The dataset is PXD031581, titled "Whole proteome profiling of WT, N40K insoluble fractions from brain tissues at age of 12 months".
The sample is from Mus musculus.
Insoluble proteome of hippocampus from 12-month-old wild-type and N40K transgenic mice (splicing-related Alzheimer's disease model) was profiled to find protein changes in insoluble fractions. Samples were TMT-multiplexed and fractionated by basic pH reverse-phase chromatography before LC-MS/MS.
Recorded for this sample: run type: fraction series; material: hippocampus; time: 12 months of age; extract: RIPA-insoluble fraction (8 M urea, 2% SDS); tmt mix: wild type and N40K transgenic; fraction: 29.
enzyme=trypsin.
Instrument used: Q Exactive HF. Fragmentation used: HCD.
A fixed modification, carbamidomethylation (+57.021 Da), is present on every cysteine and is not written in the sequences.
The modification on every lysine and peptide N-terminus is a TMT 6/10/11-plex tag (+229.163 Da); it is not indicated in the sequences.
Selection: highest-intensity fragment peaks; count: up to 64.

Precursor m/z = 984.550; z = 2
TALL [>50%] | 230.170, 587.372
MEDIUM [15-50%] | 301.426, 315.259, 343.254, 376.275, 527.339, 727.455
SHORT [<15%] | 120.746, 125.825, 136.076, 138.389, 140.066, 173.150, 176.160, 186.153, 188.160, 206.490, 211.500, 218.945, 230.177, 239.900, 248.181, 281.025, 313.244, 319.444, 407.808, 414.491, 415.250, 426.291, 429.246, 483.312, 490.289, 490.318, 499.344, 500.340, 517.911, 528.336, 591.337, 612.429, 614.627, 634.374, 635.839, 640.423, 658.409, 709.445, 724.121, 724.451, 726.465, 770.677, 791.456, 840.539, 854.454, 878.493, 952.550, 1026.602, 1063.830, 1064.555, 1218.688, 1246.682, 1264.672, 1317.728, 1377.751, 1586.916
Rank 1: IM[+15.9949]TISIGEGYAPNK
Probability: 0.99
Elemental formula: C82[13C]8H148N18[15N]2O26S; Theoretical neutral mass: 1967.0803 Da; Share of listed intensity explained: 72%; Bond coverage: 11 of 13; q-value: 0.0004; Taxon: Mus musculus; Precursor neutral mass: 1967.085 Da; Residues whose order the peaks leave open: G7-E8, G9-Y10
Annotation:
| m/z | ion |
|---|---|
| 376.275 | y1+ |
| 490.318 | y2+ |
| 587.372 | y3+ |
| 658.409 | y4+ |
| 878.493 | y6+ |
| 1064.555 | y8+ |
| 1264.672 | y10+ |
| 1377.751 | y11+ |
| 343.254 | b1+ |
| 490.289 | b2+ |
| 591.337 | b3+ |
| 791.456 | b5+ |
| 426.291 | b2-CH4SO+ |
| 527.339 | b3-CH4SO+ |
| 640.423 | b4-CH4SO+ |
| 727.455 | b5-CH4SO+ |
| 840.539 | b6-CH4SO+ |
| 1026.602 | b8-CH4SO+ |
| 1246.682 | b10-CH4SO+ |
| 1317.728 | b11-CH4SO+ |
| 315.259 | a1+ |
| 952.550 | prec-CH4SO++ |
| 136.076 | immonium Y |
| 230.170 | intact tag |